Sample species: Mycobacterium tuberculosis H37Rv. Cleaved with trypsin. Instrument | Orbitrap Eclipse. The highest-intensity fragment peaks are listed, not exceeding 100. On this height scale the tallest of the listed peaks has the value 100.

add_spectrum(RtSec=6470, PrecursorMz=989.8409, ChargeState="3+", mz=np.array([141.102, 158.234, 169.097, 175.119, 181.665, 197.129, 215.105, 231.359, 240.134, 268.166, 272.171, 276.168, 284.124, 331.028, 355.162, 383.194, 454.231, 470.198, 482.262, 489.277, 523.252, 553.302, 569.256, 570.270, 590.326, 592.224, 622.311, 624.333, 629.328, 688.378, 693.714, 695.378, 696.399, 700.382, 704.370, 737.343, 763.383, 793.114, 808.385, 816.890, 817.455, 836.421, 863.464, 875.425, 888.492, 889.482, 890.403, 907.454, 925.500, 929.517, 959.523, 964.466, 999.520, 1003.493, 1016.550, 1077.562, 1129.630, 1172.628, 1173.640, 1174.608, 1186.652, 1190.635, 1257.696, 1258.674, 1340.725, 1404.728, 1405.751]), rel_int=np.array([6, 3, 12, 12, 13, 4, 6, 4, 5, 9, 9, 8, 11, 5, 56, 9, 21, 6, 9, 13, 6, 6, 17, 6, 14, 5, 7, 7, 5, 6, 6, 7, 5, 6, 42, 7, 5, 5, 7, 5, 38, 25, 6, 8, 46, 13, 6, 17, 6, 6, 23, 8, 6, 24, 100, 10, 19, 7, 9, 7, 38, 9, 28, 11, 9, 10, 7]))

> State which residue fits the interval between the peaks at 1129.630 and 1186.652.
The residue mass of glycine (G) is 57.021, which matches the gap of 57.022.

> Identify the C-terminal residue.
Arginine (R)

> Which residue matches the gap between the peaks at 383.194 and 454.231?
The residue mass of alanine (A) is 71.037, which matches the gap of 71.037.

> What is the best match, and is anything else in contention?
VDPAADPAVAGLLGC[Carbamidomethyl]GVM[Oxidation]AGLGAAINTGGVTR
Conf.: 0.99
Alternatives: none

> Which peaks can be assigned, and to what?
141.102,internal PA-28
169.097,internal PA
175.119,y1
215.105,b2
240.134,internal PAA
268.166,internal PAV
276.168,y2
284.124,internal DPA
355.162,internal DPAA
383.194,b4
454.231,b5
489.277,y5
523.252,internal PAADPA
569.256,b6
590.326,y6
704.370,y7
737.343,b8
817.455,y8
836.421,b9
888.492,y9
907.454,b10
959.523,y10
964.466,b11
999.520,y11-17
1016.550,y11
1077.562,b12
1129.630,y12
1172.628,b13-18
1173.640,b13-18 isotope
1186.652,y13
1190.635,b13
1257.696,y14
1340.725,y15-64
1404.728,y15

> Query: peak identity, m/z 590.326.
What appears at m/z 590.326 is y6, namely the last 6 residues (TGGVTR), charge 1+.

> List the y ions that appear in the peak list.
y1, y2, y5, y6, y7, y8, y9, y10, y11, y12, y13, y14 and y15.

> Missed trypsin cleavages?
Missed sites: 0.